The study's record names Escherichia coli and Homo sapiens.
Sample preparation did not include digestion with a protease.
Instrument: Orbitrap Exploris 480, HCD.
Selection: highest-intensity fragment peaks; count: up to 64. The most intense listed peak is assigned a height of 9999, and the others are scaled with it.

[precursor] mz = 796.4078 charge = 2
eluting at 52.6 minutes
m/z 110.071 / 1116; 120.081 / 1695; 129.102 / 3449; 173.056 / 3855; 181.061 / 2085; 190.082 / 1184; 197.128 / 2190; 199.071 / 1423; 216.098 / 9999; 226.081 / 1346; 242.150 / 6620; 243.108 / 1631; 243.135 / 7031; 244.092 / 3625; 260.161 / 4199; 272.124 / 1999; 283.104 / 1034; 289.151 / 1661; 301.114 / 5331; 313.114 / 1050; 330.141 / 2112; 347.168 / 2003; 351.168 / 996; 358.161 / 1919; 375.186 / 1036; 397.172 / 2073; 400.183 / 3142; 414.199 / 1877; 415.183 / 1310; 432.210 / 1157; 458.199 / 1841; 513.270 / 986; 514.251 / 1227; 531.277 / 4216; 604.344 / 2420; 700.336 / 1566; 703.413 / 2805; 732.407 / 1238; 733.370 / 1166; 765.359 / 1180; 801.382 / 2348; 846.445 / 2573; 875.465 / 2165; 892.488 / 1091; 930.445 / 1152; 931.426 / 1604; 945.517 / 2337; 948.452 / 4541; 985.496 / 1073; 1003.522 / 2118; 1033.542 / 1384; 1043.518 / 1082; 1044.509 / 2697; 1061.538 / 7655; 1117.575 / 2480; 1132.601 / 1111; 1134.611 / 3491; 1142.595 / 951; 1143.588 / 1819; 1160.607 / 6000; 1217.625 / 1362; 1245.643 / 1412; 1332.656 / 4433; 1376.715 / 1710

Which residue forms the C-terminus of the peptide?
Leucine or isoleucine, i.e. L/I.

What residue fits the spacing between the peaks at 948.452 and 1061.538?
The gap is 113.086, which matches leucine or isoleucine (L/I), residue mass 113.084.

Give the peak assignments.
ion	m/z
F immonium	120.08
internal-GD	173.06
b2-NH3	199.07
b2	216.10
y2-H2O	242.15
internal-QN	243.11
y2-NH3	243.14
internal-DQ	244.09
y2	260.16
internal-VGD	272.12
internal-GDQ	301.11
b3-NH3	313.11
b3	330.14
y3-NH3	358.16
y3	375.19
internal-VGDQ	400.18
y4-H2O	414.20
y4-NH3	415.18
y4	432.21
b4	458.20
y5-H2O	513.27
y5-NH3	514.25
y5	531.28
b7	700.34
b8	801.38
b9-H2O	930.45
b9-NH3	931.43
b9	948.45
a10	1033.54
b10-H2O	1043.52
b10-NH3	1044.51
b10	1061.54
y11-NH3	1117.58
y11	1134.61
b11-H2O	1142.60
b11-NH3	1143.59
b11	1160.61
b12	1217.63
y12-NH3	1245.64
b13	1332.66
y13	1376.72

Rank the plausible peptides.
  SQNQGGKTFIVGDQI | 99%

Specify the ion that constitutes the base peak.
The ion at m/z 216.098 is b2, corresponding to the first 2 residues (SQ), charge 1+.

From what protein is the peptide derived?
Glutathione S-transferase P (GSTP1, P09211, Homo sapiens), residues 135 to 149.

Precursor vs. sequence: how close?
By calculation the m/z is 796.4074, which means an error of +0.5 ppm.